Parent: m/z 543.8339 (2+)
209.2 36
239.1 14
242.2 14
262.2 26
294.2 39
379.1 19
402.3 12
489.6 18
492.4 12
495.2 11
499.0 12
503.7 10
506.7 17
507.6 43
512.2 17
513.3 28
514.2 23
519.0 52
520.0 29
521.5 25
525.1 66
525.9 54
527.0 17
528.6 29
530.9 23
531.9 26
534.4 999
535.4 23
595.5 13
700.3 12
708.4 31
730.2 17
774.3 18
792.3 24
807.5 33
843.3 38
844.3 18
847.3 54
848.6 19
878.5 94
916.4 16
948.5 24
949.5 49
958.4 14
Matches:
1. HAAVLVETIK(+6.02) - confident
Mods: a heavy SILAC label on K10
Matched intensity: 57%
Bonds covered: 4 of 9
Protein match: CLIP-associating protein 2 (Clasp2, Q8BRT1)
Protein's organism: Mus musculus
Neutral mass: 1085.653 Da
Identified fragments:
b(3)-H2O: 262.2
prec-H2O++: 534.4
y(6): 708.4
y(7): 807.5
y(8): 878.5
y(9): 949.5

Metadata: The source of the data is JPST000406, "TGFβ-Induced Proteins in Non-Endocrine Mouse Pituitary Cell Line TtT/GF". This sample is of Mus musculus origin. Protein cleavage by trypsin. Acquired on LTQ Orbitrap. Fragment masses are of low resolution, good to about 0.5 m/z.